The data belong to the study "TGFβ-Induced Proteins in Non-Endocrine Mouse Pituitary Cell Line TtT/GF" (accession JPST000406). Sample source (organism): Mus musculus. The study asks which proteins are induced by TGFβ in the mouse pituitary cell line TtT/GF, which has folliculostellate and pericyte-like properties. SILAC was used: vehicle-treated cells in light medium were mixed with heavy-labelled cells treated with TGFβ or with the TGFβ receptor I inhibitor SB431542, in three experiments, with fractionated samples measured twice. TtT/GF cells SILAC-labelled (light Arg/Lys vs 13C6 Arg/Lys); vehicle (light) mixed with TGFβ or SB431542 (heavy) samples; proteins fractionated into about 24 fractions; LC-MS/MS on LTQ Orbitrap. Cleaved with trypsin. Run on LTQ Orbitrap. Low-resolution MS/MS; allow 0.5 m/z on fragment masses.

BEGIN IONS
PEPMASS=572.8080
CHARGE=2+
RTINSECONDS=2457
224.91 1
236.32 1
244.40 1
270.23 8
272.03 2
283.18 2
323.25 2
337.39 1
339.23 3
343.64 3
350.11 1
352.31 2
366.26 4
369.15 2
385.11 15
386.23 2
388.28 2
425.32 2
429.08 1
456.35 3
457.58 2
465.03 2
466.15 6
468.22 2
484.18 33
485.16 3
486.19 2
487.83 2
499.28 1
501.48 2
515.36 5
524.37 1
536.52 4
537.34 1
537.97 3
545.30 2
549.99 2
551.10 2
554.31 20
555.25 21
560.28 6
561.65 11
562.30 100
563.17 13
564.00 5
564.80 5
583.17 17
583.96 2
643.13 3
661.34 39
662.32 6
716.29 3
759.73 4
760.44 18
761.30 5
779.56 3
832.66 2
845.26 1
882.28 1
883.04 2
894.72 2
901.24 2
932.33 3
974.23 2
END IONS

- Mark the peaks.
  366.26: y_3 +GQR(+6) | 562.30: y_5 +PV | 661.34: y_6 +V | 760.44: y_7 +V | 515.36: y_10++ +PGD | 385.11: b_4 | 484.18: b_5 +V | 583.17: b_6 +V | 466.15: b_5-H2O | 555.25: a_6 | 386.23: b_4 M+1 | 485.16: b_5 M+1 | 563.17: y_5 M+1

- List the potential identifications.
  {"DPGDVVPVGQR(+6)": "99%"}

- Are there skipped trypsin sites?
  No, none.